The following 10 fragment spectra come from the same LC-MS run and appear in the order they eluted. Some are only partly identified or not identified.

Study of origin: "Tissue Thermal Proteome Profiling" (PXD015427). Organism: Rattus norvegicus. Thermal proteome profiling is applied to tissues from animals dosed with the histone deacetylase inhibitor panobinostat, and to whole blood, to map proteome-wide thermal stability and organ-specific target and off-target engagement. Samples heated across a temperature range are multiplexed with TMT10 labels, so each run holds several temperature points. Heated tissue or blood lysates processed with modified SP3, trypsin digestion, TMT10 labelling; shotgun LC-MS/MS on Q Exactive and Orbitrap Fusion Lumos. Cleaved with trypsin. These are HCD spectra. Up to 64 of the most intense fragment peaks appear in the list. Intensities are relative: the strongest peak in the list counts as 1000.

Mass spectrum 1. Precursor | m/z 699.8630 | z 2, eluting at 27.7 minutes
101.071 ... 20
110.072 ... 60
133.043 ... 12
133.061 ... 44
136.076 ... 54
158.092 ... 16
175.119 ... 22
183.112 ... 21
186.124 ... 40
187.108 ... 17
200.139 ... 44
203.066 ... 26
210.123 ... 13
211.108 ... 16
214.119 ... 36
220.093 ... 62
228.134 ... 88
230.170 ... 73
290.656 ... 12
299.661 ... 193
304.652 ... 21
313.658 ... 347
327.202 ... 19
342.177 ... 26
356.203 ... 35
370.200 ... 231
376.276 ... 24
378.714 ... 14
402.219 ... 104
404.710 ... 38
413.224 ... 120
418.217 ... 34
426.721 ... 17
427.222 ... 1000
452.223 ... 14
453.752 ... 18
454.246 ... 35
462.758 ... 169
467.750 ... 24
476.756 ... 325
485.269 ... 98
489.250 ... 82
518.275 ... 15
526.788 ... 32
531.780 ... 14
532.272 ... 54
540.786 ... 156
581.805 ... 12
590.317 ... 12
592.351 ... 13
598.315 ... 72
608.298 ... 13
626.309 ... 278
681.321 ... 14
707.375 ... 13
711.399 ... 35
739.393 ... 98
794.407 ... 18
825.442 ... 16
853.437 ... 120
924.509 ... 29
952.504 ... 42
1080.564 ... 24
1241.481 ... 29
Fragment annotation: y1 +N at 133.061; y2 +S at 220.093; b2 +[TMT6plex]-GD at 402.219; b3 +S at 489.250; b4 +H at 626.309; b5 +L at 739.393; b5++ at 370.200; b6 +N at 853.437; b6++ at 427.222; b7 +V at 952.504; b7++ at 476.756; b8 +Q at 1080.564; b8++ at 540.786; b9++ +V at 590.317; y2-NH3 at 203.066; b4-H2O at 608.298; b6-H2O++ at 418.217; b7-H2O++ at 467.750; b8-H2O++ at 531.780; b8-NH3++ at 532.272; b9-NH3++ at 581.805; a4 at 598.315; a5 at 711.399; a6 at 825.442; a7 at 924.509; int. NV-CO at 186.124; int. VS at 187.108; int. LN-CO at 200.139; int. NV at 214.119; int. LN at 228.134; int. LNV at 327.202; int. NVQ at 342.177; int. SHLN at 452.223; Imm-Q at 101.071; Imm-H at 110.072; tag ion at 230.170
What it could be:
#1 [TMT6plex]-GDSHLNVQVSN (prob. 99%)

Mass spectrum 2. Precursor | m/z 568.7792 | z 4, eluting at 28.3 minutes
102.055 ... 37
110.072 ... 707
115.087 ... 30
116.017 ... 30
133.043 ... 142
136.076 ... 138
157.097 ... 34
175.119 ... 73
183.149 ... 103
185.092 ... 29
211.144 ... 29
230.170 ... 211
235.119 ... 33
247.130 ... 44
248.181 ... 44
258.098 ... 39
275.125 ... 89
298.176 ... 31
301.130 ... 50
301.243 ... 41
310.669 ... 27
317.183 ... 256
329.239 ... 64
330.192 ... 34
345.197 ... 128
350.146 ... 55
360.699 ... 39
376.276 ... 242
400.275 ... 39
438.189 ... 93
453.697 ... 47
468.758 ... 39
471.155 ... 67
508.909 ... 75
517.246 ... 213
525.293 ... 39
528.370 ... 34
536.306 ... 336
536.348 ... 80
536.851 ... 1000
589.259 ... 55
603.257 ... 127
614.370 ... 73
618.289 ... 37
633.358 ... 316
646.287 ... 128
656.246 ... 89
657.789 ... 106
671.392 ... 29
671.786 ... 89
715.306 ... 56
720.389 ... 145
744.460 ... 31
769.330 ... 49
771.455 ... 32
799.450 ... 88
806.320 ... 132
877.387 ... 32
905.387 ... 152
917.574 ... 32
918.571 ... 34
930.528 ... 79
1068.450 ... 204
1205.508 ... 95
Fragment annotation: y1 +K[TMT6plex] at 376.276; y2 +C[Carbamidomethyl] at 536.306; y3 +P at 633.358; y3++ at 317.183; y4 +S at 720.389; y4++ at 360.699; y6 +PI at 930.528; b1 +[TMT6plex]-N[Deamidated] at 345.197; b3 +GD at 517.246; b4 +E at 646.287; b5 +C[Carbamidomethyl] at 806.320; b6 +V at 905.387; b7 +Y at 1068.450; b8 +H at 1205.508; b8++ at 603.257; b9++ +H at 671.786; y7-H2O++ at 525.293; a4 at 618.289; a6 at 877.387; int. SP-CO at 157.097; int. PI-CO at 183.149; int. SP at 185.092; int. PI at 211.144; int. HP at 235.119; int. HH-CO at 247.130; int. HH at 275.125; int. PIS at 298.176; int. YH at 301.130; int. YHH at 438.189; Imm-E at 102.055; Imm-H at 110.072; Imm-C(cam) at 133.043; Imm-Y at 136.076; tag ion at 230.170
What it could be:
#1 [TMT6plex]-N[Deamidated]GDEC[Carbamidomethyl]VYHHPISPC[Carbamidomethyl]K[TMT6plex] (prob. 99%)

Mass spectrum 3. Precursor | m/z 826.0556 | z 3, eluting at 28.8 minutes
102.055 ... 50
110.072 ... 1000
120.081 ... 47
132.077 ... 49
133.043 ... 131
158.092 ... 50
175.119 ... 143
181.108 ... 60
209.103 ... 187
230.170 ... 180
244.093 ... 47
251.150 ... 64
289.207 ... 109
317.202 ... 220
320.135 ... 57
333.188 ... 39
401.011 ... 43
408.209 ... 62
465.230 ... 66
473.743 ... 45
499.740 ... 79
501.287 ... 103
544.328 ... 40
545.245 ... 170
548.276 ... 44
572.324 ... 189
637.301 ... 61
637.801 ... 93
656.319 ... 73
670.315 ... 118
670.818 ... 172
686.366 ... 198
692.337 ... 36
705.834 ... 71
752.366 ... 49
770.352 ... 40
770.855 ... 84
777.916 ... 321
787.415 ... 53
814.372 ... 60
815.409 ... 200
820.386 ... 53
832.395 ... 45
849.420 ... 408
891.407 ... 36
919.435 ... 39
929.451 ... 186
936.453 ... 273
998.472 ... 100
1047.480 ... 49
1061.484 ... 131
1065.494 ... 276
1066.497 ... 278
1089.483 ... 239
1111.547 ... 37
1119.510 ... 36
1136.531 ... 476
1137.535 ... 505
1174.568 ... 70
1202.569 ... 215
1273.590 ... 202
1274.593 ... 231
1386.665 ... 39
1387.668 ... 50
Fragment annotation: y1 +R at 175.119; y3 +AS at 333.188; y5 +SQ at 548.276; y7 +GF at 752.366; y8 +P at 849.420; y9 +S at 936.453; y10 +E at 1065.494; y11 +A at 1136.531; y12 +H at 1273.590; y12++ at 637.301; y13 +L at 1386.665; b1 +[TMT6plex]-S at 317.202; b3 +PS at 501.287; b4 +A at 572.324; b5 +N at 686.366; b6 +E at 815.409; b7 +N at 929.451; b8 +C[Carbamidomethyl] at 1089.483; b9 +L at 1202.569; b10++ +H at 670.315; b11++ +A at 705.834; b12++ +E at 770.352; y1-NH3 at 158.092; y8-NH3 at 832.395; y10-H2O at 1047.480; y11-NH3 at 1119.510; a1 at 289.207; a4 at 544.328; a6 at 787.415; a8 at 1061.484; a9 at 1174.568; int. HA-CO at 181.108; int. HA at 209.103; int. NE at 244.093; int. LH at 251.150; Imm-E at 102.055; Imm-H at 110.072; Imm-F at 120.081; Imm-C(cam) at 133.043; tag ion at 230.170; y12++ iso1 at 637.801; b10++ iso1 at 670.818; b12++ iso1 at 770.855; y10 iso1 at 1066.497; y11 iso1 at 1137.535; y12 iso1 at 1274.593; y13 iso1 at 1387.668
What it could be:
#1 [TMT6plex]-SPSANENC[Carbamidomethyl]LHAESPGFSQASR via the M+1 peak (prob. 99%)

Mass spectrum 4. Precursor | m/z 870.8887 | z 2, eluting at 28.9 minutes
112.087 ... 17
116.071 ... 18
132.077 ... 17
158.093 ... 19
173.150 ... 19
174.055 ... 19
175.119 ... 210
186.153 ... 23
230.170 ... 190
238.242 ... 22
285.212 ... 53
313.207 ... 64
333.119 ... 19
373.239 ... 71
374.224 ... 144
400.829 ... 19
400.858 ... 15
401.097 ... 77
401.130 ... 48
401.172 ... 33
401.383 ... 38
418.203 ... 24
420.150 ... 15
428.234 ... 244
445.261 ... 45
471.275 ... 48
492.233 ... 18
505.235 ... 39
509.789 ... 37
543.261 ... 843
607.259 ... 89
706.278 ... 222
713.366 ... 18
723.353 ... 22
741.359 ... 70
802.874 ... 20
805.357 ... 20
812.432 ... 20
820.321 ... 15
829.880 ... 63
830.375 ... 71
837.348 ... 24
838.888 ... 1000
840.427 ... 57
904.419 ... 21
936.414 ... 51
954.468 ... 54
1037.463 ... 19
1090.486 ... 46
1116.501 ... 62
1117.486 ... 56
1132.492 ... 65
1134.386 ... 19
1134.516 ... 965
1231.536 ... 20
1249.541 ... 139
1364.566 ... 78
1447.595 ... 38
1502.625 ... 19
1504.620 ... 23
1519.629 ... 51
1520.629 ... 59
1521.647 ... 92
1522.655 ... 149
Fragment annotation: y1 +R at 175.119; y3 +NE at 418.203; y4 +S at 505.235; y6 +NW[Dioxidation] at 837.348; y7 +V at 936.414; y8 +T at 1037.463; y9 +P at 1134.516; y10 +D at 1249.541; y11 +D at 1364.566; b2 +[TMT6plex]-M[Oxidation]D at 492.233; b3 +D at 607.259; b5 +PT at 805.357; b6 +V at 904.419; y1-NH3 at 158.093; y5-NH3 at 706.278; y6-NH3 at 820.321; y9-H2O at 1116.501; y9-NH3 at 1117.486; y10-H2O at 1231.536; b2-CH4SO at 428.234; b3-CH4SO at 543.261; b5-CH4SO at 741.359; b6-CH4SO at 840.427; b7-CH4SO at 954.468; precursor-CH4SO++ at 838.888; int. NW[Dioxidation]S at 420.150; Imm-R-NH3 at 112.087; tag ion at 230.170
What it could be:
#1 [TMT6plex]-M[Oxidation]DDPTVNW[Dioxidation]SNER (prob. 90%)

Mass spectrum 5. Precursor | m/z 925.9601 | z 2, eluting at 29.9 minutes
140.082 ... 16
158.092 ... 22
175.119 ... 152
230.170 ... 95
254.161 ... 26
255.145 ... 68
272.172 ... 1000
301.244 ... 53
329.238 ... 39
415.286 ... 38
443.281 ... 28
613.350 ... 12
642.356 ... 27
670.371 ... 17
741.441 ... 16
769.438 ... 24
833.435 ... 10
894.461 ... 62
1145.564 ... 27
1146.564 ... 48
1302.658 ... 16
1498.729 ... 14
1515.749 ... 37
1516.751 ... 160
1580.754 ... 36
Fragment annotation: y1 +R at 175.119; y2 +P at 272.172; y6 at 642.356; b1 +[TMT6plex]-V at 329.238; b2 +N at 443.281; b6 at 833.435; y1-NH3 at 158.092; y2-H2O at 254.161; y2-NH3 at 255.145; b4-CH4SO at 613.350; b5-CH4SO at 670.371; b6-CH4SO at 769.438; b10-CH4SO at 1145.564; b14-CH4SO at 1515.749; a1 at 301.244; a2 at 415.286; tag ion at 230.170
What it could be:
#1 [TMT6plex]-VNM[Oxidation]SGVSSSN[Deamidated]GVVDPR (prob. 85%)
#2 anything else (prob. 15%)

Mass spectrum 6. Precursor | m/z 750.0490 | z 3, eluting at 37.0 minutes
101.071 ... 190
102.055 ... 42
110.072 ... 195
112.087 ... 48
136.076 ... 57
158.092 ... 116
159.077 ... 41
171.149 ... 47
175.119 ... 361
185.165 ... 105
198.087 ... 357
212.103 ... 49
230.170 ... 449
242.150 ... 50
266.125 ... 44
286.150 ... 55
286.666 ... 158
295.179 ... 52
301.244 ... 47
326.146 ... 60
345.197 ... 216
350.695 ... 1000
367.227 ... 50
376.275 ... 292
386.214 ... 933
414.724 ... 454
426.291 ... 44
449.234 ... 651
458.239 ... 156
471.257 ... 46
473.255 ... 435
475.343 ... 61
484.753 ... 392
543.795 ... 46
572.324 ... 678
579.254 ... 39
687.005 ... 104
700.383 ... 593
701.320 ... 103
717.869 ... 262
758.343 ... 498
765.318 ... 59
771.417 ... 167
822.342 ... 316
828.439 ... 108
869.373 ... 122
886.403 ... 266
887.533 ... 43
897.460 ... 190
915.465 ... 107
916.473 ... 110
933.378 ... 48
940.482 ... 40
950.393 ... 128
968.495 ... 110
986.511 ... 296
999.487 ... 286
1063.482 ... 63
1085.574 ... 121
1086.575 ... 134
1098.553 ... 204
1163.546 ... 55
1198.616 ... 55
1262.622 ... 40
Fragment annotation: y1 +R at 175.119; y4 +EM[Oxidation]Q at 579.254; y6 +GE at 765.318; y7 +G at 822.342; y8 +Q at 950.393; y9 +L at 1063.482; b1 +[TMT6plex]-N[Deamidated] at 345.197; b3 +GA at 473.255; b4 +V at 572.324; b5 +Q at 700.383; b6 +A at 771.417; b7 +G at 828.439; b8 +S at 915.465; b9 +A at 986.511; b10 +V at 1085.574; y1-NH3 at 158.092; y2-NH3 at 286.150; y3-CH4SO at 386.214; y6-CH4SO at 701.320; y7-CH4SO at 758.343; y8-CH4SO at 886.403; y8-NH3 at 933.378; y9-CH4SO at 999.487; y10-CH4SO at 1098.553; b8-H2O at 897.460; b9-H2O at 968.495; Imm-Q at 101.071; Imm-E at 102.055; Imm-R-NH3 at 112.087; tag ion at 230.170; b8 iso1 at 916.473; b10 iso1 at 1086.575
What it could be:
#1 [TMT6plex]-N[Deamidated]GAVQAGSAVVLQGGEEM[Oxidation]QR via the M+1 peak (prob. 65%)
#2 anything else (prob. 35%)

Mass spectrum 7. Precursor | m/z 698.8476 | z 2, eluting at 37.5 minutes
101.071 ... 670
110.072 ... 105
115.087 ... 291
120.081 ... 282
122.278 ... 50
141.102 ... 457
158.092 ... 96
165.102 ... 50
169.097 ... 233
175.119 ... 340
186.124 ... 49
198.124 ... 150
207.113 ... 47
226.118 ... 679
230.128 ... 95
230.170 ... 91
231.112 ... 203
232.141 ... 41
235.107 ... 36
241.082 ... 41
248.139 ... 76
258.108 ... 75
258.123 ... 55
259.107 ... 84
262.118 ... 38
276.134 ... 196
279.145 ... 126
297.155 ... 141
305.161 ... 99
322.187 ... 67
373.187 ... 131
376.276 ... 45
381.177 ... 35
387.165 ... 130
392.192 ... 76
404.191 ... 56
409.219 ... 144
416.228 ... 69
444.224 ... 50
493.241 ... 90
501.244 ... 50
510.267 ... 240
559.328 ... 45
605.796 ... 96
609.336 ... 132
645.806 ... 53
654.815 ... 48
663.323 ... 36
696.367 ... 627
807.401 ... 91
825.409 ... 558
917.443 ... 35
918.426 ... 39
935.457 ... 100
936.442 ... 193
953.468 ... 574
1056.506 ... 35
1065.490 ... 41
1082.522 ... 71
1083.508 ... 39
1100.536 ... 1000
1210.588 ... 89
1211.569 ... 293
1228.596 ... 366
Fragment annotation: y1 +R at 175.119; y2 +F at 322.187; y3 +S at 409.219; y4 +T at 510.267; y5 +V at 609.336; y6 +S at 696.367; y7 +E at 825.409; y8 +Q at 953.468; y9 +F at 1100.536; y10 +Q at 1228.596; y11++ +P at 663.323; b2 +AP at 169.097; b3 +Q at 297.155; b4 +F at 444.224; y1-NH3 at 158.092; y2-NH3 at 305.161; y3-NH3 at 392.192; y4-NH3 at 493.241; y7-H2O at 807.401; y8-H2O at 935.457; y8-NH3 at 936.442; y9-H2O at 1082.522; y9-NH3 at 1083.508; y10-H2O at 1210.588; y10-NH3 at 1211.569; y10-H2O++ at 605.796; y11-NH3++ at 654.815; b3-H2O at 279.145; a2 at 141.102; a4 at 416.228; int. PQ-CO at 198.124; int. SF-CO at 207.113; int. PQ at 226.118; int. SF at 235.107; int. QF-CO at 248.139; int. QE at 258.108; int. QF at 276.134; int. PQF at 373.187; int. QFQ at 404.191; int. PQFQ at 501.244; Imm-Q at 101.071; Imm-F at 120.081
What it could be:
#1 APQFQESVTSFR (prob. 99%)

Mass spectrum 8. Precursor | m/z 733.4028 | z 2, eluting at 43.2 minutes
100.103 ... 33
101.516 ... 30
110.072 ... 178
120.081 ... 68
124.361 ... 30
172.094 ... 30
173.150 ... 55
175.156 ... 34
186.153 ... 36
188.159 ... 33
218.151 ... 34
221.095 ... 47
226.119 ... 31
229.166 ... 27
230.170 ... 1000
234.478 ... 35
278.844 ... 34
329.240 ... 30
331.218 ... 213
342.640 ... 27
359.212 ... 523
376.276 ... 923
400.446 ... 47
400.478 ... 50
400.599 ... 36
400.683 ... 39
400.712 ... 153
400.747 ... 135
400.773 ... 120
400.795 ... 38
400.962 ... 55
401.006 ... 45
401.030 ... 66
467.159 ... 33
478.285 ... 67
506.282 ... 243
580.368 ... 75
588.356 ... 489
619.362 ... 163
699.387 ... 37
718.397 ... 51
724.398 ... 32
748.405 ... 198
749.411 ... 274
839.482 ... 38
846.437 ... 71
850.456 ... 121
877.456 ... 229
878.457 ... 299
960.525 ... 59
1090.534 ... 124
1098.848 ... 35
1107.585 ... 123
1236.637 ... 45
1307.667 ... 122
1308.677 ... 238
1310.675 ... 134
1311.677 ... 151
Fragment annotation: y1 +K[TMT6plex] at 376.276; y3 +PD at 588.356; y5 +EE at 846.437; b1 +[TMT6plex]-E at 359.212; b2 +F at 506.282; b3 +L at 619.362; b4 +E at 748.405; b5 +E at 877.456; y4-H2O at 699.387; a1 at 331.218; a2 at 478.285; precursor-NH3++ at 724.398; Imm-F at 120.081; tag ion at 230.170; b4 iso1 at 749.411; b5 iso1 at 878.457
What it could be:
#1 [TMT6plex]-EFLEEPDK[TMT6plex] via the M+1 peak (prob. 98%)

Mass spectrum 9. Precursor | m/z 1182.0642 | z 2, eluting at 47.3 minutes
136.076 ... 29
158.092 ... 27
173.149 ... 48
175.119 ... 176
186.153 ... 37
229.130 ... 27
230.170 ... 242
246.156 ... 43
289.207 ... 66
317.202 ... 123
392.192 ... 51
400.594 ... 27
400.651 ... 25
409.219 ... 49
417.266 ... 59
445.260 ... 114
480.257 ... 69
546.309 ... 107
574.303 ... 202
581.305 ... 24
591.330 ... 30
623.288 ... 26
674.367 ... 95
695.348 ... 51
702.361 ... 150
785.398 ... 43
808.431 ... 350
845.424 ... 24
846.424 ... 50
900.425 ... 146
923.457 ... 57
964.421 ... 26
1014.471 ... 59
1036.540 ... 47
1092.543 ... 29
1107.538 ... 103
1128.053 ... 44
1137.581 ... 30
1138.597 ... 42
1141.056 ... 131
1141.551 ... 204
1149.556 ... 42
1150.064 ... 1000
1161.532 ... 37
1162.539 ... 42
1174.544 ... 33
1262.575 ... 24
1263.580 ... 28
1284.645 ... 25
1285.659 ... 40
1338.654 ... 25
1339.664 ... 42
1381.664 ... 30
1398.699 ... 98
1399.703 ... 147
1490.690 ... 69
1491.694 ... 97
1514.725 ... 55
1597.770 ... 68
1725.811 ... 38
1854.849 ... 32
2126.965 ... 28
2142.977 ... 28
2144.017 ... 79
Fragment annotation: y1 +R at 175.119; y2 +A at 246.156; y3 +Y at 409.219; y4 +A at 480.257; y5 +T at 581.305; y6 +N at 695.348; y7 +I at 808.431; y8 +D at 923.457; y9 +L at 1036.540; y10 +T at 1137.581; y12 +NF at 1398.699; b1 +[TMT6plex]-S at 317.202; b2 +Q at 445.260; b3 +E at 574.303; b4 +Q at 702.361; b6 +M[Oxidation]D at 964.421; y1-NH3 at 158.092; y2-NH3 at 229.130; y3-NH3 at 392.192; y12-NH3 at 1381.664; b5-CH4SO at 785.398; b6-CH4SO at 900.425; b7-CH4SO at 1014.471; b8-CH4SO at 1161.532; b11-CH4SO at 1490.690; a1 at 289.207; a2 at 417.266; a3 at 546.309; a4 at 674.367; precursor-CH4SO++ at 1149.556; Imm-Y at 136.076; tag ion at 230.170; precursor-CH4SO++ iso1 at 1150.064; b8-CH4SO iso1 at 1162.539; y12 iso1 at 1399.703; b11-CH4SO iso1 at 1491.694
What it could be:
#1 [TMT6plex]-SQEQM[Oxidation]DNFTLDINTAYAR via the M+1 peak (prob. 99%)

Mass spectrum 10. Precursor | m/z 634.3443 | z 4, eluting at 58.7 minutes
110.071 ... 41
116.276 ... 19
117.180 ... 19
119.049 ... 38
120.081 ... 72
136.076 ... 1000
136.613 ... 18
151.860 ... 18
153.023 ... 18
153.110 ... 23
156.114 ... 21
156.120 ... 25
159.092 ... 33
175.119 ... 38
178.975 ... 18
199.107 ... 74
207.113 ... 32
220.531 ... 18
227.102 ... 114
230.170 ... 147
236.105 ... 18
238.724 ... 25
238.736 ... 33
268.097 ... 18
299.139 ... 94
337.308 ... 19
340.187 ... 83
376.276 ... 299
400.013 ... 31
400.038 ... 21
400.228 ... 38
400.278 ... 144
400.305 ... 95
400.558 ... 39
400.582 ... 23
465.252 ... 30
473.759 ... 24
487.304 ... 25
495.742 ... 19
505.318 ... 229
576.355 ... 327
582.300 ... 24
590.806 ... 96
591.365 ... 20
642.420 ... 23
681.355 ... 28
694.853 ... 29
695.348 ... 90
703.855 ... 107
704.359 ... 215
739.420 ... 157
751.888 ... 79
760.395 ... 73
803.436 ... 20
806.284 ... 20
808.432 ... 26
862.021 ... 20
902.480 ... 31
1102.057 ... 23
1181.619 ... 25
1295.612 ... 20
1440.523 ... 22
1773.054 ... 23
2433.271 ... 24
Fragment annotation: y1 +K[TMT6plex] at 376.276; y2 +E at 505.318; y3 +A at 576.355; y4 +Y at 739.420; y5 +Y at 902.480; b4++ at 400.228; b5++ +F at 473.759; b7++ +YA at 590.806; b9++ +PE at 703.855; b10++ +L at 760.395; y2-H2O at 487.304; b7-NH3++ at 582.300; b9-H2O++ at 694.853; b9-NH3++ at 695.348; b10-NH3++ at 751.888; b11-NH3++ at 808.432; int. PE-CO at 199.107; int. PE at 227.102; int. PEL at 340.187; Imm-H at 110.071; Imm-F at 120.081; Imm-Y at 136.076; tag ion at 230.170
What it could be:
#1 [TMT6plex]-RHP[Oxidation]YFYAPELLYYAEK[TMT6plex] (prob. 40%)
#2 [TMT6plex]-RH[Oxidation]PYFYAPELLYYAEK[TMT6plex] (prob. 35%)
#3 anything else (prob. 25%)